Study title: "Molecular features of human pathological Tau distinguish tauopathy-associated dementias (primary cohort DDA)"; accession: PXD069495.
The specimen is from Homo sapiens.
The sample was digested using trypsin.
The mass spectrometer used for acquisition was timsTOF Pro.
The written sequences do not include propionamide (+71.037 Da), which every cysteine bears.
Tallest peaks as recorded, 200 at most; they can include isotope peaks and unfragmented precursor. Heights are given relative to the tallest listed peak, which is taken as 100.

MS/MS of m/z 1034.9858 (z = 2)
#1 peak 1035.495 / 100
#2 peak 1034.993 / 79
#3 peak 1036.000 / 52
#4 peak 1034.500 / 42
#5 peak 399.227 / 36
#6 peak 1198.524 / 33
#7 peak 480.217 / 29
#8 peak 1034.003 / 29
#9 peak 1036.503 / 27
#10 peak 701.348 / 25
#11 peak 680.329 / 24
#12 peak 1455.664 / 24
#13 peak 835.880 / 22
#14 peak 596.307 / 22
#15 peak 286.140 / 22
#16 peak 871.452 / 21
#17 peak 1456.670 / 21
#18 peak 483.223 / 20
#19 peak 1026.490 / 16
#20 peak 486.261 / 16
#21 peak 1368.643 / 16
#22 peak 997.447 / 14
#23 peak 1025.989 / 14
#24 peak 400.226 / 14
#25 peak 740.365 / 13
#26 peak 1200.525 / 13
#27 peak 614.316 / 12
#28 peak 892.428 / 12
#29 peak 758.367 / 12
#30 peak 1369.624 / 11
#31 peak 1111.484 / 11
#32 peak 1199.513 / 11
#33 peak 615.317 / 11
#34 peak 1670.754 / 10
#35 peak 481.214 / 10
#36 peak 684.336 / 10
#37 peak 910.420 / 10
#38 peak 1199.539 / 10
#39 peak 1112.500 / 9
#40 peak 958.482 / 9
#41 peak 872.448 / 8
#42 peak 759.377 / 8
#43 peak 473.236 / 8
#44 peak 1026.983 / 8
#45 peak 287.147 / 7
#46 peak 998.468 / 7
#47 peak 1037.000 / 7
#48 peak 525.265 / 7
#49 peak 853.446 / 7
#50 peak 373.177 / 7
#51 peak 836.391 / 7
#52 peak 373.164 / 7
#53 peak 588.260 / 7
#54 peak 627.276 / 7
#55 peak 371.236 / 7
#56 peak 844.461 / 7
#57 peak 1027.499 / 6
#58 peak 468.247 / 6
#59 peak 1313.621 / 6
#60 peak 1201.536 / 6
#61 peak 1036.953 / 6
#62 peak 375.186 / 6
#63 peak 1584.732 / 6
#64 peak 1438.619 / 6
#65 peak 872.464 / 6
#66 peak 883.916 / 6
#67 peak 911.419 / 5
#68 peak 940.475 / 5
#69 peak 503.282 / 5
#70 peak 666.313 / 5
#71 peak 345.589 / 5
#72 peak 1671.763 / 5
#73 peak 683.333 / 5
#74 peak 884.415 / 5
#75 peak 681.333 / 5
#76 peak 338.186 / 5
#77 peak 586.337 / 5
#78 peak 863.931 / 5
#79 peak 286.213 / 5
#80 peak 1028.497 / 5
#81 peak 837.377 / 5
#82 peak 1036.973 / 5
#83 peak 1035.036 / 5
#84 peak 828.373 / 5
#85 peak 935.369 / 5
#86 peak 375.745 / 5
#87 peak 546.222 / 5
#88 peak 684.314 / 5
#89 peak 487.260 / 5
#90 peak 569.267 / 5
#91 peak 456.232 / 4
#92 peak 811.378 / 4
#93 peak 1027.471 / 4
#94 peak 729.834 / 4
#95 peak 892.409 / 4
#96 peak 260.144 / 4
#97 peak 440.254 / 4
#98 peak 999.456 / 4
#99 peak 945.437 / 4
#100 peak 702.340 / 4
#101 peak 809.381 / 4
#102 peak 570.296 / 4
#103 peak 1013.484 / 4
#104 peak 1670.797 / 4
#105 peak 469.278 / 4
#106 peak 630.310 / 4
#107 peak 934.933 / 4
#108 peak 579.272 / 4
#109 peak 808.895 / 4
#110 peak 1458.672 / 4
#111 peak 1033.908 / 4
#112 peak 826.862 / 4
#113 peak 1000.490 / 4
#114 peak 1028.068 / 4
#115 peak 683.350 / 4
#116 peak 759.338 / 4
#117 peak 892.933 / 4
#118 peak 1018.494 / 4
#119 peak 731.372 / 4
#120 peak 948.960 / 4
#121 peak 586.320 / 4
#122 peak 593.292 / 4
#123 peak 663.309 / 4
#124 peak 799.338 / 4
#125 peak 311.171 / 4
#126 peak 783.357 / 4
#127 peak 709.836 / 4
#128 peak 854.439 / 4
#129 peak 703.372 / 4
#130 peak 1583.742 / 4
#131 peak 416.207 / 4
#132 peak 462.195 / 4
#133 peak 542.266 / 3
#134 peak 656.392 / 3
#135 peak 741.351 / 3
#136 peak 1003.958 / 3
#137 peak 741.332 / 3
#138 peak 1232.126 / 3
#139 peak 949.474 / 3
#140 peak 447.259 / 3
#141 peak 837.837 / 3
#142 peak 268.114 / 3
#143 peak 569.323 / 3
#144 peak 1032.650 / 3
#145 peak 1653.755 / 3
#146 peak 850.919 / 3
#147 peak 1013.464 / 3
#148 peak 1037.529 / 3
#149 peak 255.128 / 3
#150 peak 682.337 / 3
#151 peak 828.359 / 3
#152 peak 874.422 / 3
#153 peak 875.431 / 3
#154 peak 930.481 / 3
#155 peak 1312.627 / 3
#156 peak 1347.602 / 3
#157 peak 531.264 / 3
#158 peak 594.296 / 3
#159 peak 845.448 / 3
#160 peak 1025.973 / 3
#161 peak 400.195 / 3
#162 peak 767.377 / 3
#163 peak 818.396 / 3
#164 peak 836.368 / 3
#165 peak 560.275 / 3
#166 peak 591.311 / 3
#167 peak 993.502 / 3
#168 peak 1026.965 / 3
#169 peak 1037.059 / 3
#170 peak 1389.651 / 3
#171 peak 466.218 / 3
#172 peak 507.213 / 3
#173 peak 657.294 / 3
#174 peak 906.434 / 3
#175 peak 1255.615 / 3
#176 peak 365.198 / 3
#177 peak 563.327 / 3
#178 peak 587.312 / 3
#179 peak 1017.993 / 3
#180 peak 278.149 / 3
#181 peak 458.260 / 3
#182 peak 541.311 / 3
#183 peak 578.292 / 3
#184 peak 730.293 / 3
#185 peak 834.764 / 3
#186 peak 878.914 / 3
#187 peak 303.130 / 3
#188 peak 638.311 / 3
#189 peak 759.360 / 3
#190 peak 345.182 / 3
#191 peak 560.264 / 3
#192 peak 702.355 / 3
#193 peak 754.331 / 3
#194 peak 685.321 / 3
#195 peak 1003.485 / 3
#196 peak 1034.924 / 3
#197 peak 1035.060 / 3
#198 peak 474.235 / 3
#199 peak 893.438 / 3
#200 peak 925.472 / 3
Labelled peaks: 278.149 -> y2+ +MK, 480.217 -> y4+ +DS, 593.292 -> y5+ +L, 680.329 -> y6+ +S, 809.381 -> y7+ +E, 910.420 -> y8+ +T, 997.447 -> y9+ +S, 1111.484 -> y10+ +N, 1198.524 -> y11+ +S, 1368.643 -> y13+ +GL, 1455.664 -> y14+ +S, 1583.742 -> y15+ +Q, 1670.754 -> y16+ +S, 835.880 -> y16++, 892.428 -> y17++ +I, 948.960 -> y18++ +I, 286.140 -> b3+ +GDI, 399.227 -> b4+ +I, 486.261 -> b5+ +S, 614.316 -> b6+ +Q, 701.348 -> b7+ +S, 758.367 -> b8+ +G, 871.452 -> b9+ +L, 958.482 -> b10+ +S, 1389.651 -> b14+, 260.144 -> y2-H2O+, 462.195 -> y4-H2O+, 663.309 -> y6-NH3+, 892.409 -> y8-H2O+, 1438.619 -> y14-NH3+, 783.357 -> y15-H2O++, 1653.755 -> y16-NH3+, 826.862 -> y16-H2O++, 883.916 -> y17-NH3++, 468.247 -> b5-H2O+, 596.307 -> b6-H2O+, 683.333 -> b7-H2O+, 684.314 -> b7-NH3+, 740.365 -> b8-H2O+, 741.351 -> b8-NH3+, 853.446 -> b9-H2O+, 854.439 -> b9-NH3+, 940.475 -> b10-H2O+, 1458.672 -> b15-H2O+, 458.260 -> a5+, 586.320 -> a6+, 1025.989 -> prec-H2O++, 1034.993 -> prec++, 303.130 -> int SQS, 487.260 -> b5+ iso1, 681.333 -> y6+ iso1, 682.337 -> y6+ iso2, 685.321 -> b7-NH3+ iso1, 702.355 -> b7+ iso1, 759.377 -> b8+ iso1, 872.448 -> b9+ iso1, 884.415 -> y17-NH3++ iso1, 892.933 -> y17++ iso1, 893.438 -> y17++ iso2, 911.419 -> y8+ iso1, 1026.490 -> prec-H2O++ iso1, 1026.983 -> prec-H2O++ iso2, 1035.495 -> prec++ iso1, 1036.000 -> prec++ iso2, 1036.503 -> prec++ iso3, 1456.670 -> y14+ iso1, 1584.732 -> y15+ iso1, 1671.763 -> y16+ iso1
Possible sequences:
- GDIISQSGLSNSTESLDSMK, high, 99%
PTMs: none
Chemical formula: C83H141N23O36S
Monoisotopic mass: 2067.9630 Da
Mass error: -2.9 ppm
Intensity explained: 57%
Taxon: Homo sapiens
Measured neutral mass: 2067.957 Da
Order not shown by the fragments: G1-D2, D17-S18, M19-K20